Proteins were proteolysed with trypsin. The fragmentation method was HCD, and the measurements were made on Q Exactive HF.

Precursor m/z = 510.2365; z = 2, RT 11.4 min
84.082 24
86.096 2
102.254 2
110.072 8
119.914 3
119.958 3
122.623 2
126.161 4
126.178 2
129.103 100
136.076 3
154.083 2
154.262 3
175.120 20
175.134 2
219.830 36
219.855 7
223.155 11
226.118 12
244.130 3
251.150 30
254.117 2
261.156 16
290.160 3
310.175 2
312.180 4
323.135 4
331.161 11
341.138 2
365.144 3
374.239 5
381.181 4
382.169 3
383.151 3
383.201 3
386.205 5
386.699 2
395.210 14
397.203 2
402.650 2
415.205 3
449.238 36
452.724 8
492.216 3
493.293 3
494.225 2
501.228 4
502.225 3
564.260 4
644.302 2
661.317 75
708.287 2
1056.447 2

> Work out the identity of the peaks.
84.08 = imm K-NH3, 110.07 = imm H, 175.12 = y1, 312.18 = y2, 331.16 = y5++, 386.21 = y6-H2O++, 386.70 = y6-NH3++, 395.21 = y6++, 449.24 = y3, 452.72 = y7++, 501.23 = p-H2O++, 564.26 = y4, 644.30 = y5-NH3, 661.32 = y5, 708.29 = b6

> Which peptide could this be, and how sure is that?
DDKPDHHR
Estimated confidence: high
Alternative assignments: none

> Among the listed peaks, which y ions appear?
y1, y2, y3, y4, y5, y6 and y7.

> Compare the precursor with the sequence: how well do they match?
The m/z should be 510.2363 in theory, so the error is +0.4 ppm.